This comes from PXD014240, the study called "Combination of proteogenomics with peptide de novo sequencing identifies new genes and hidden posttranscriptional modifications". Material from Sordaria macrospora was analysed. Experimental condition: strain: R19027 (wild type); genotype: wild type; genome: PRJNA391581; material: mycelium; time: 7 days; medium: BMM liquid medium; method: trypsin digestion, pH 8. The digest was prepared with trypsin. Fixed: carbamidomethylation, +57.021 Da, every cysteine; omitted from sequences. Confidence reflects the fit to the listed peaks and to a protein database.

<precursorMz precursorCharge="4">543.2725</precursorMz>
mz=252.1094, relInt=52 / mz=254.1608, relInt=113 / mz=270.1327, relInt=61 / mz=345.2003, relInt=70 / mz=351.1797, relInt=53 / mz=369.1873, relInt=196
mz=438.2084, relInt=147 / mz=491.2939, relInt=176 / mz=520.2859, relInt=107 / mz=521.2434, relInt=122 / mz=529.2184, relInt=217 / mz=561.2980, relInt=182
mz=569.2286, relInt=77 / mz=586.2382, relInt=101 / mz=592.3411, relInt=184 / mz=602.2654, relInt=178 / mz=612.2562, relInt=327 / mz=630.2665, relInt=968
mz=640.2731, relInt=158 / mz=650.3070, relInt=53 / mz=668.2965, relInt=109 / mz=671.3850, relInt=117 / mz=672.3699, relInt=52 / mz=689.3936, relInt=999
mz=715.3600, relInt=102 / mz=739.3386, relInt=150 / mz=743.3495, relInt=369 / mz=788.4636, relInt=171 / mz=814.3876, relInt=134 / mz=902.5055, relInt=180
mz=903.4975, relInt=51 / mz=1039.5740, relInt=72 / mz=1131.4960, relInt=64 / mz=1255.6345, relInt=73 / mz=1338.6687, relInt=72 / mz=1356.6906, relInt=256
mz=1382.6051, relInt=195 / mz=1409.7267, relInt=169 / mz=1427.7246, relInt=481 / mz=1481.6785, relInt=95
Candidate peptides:
1) RPDCTLATTDHNVPTTSRK, very high
Chemical formula: C88H148N30O32S | Theoretical neutral mass: 2169.0597 Da | Mass error: +0.6 ppm | Intensity explained: 77% | Observed mass: 2169.061 Da
What each peak is:
m/z 252.1094: int HN
m/z 254.1608: b2
m/z 345.2003: y6++
m/z 351.1797: b3-H2O
m/z 369.1873: b3
m/z 491.2939: y4
m/z 520.2859: y9++
m/z 529.2184: b4
m/z 592.3411: y5
m/z 612.2562: b5-H2O
m/z 630.2665: b5
m/z 671.3850: y6-H2O
m/z 672.3699: y6-NH3
m/z 689.3936: y6
m/z 715.3600: a6
m/z 743.3495: b6
m/z 788.4636: y7
m/z 814.3876: b7
m/z 902.5055: y8
m/z 1255.6345: y11
m/z 1338.6687: y12-H2O
m/z 1356.6906: y12
m/z 1382.6051: b12
m/z 1427.7246: y13
m/z 1481.6785: b13